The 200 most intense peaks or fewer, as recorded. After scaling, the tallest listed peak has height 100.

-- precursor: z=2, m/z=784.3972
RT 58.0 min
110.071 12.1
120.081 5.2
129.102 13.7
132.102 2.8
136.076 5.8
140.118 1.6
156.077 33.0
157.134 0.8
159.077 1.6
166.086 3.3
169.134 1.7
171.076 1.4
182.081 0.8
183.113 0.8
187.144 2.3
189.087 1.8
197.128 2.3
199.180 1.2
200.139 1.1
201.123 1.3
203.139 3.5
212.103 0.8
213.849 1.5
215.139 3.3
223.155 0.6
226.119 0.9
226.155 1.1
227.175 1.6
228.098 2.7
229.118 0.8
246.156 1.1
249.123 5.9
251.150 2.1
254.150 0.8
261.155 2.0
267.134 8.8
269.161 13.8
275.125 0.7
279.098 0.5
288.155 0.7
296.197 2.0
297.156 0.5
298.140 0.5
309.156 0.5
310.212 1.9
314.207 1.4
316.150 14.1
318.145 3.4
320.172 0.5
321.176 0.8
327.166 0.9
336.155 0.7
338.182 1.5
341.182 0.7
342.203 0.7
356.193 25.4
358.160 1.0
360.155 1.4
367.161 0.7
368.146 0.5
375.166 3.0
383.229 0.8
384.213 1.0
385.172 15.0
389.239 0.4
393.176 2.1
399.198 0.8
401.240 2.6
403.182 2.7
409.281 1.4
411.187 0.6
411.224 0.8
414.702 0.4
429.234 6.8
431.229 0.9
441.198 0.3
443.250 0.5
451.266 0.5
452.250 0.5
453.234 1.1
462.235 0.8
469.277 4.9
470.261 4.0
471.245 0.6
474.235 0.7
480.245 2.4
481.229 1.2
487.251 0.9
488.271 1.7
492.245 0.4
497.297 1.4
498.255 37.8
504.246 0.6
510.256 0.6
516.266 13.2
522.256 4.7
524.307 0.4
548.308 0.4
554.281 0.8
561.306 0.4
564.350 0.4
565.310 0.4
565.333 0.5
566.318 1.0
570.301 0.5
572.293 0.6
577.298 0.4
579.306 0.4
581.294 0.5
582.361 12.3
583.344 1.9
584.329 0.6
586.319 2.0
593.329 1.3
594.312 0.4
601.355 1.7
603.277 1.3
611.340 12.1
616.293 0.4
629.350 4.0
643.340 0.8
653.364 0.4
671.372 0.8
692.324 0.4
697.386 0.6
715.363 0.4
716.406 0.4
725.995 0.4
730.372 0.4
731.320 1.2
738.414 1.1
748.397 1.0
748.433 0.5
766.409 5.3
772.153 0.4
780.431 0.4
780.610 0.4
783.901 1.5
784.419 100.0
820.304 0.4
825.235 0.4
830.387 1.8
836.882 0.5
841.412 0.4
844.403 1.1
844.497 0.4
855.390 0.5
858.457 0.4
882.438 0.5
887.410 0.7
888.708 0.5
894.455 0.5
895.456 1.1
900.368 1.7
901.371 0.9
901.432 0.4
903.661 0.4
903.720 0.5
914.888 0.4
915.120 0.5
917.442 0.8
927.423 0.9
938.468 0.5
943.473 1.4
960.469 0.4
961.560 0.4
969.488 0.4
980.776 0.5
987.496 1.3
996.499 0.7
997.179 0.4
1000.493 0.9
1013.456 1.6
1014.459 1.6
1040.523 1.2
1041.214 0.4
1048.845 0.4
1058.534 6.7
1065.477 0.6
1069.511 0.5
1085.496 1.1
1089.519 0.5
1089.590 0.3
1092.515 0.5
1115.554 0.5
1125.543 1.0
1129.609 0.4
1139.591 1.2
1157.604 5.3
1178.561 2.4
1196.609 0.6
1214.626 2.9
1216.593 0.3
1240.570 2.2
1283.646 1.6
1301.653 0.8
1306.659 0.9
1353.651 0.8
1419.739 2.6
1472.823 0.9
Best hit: LTIDEKGTEAVGSTF
Confidence in the match: almost certain
PTMs: none
Precursor mass error: +1.4 ppm
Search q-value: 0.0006
Source protein: Alpha-1-antiproteinase (SERPINA1, P34955)
Position in protein: 360-374
Organism: Bos taurus
Identified fragments: y_1 (166.086), y_2 (267.134), y_4 (411.187), y_5 (510.256), y_6 (581.294), y_10 (996.499), y_11 (1125.543), y_12 (1240.570), y_13 (1353.651), b_2 (215.139), b_4 (443.250), b_5 (572.293), b_8 (858.457), b_9 (987.496), b_10 (1058.534), b_11 (1157.604), b_11^2 (579.306), b_12 (1214.626), b_13 (1301.653), y_2-18 (249.123), y_3-18 (336.155), y_4-18 (393.176), y_5-18 (492.245), y_7-18 (692.324), b_2-18 (197.128), b_3-18 (310.212), b_5-18 (554.281), b_9-18 (969.488), b_10-18 (1040.523), b_11-18 (1139.591), b_11-18^2 (570.301), b_12-18 (1196.609), b_13-18 (1283.646), a_2 (187.144), a_11 (1129.609), F immonium (120.081)

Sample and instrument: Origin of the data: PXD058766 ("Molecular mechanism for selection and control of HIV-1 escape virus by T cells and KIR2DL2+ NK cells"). Organisms in this study: Homo sapiens and Human immunodeficiency virus 1. The sample: strain: CD4.221-C*12:02; material: B lymphoblastoid cells; treatment: HIV-1 NL4-3 PolV472A infection; genotype: virus Pol V472A mutant; time: 3 days post infection; extract: HLA class I peptides (W6/32 immunoprecipitation); fraction: even fraction pool. Prep note: protease digestion skipped. MS instrument: Q Exactive HF.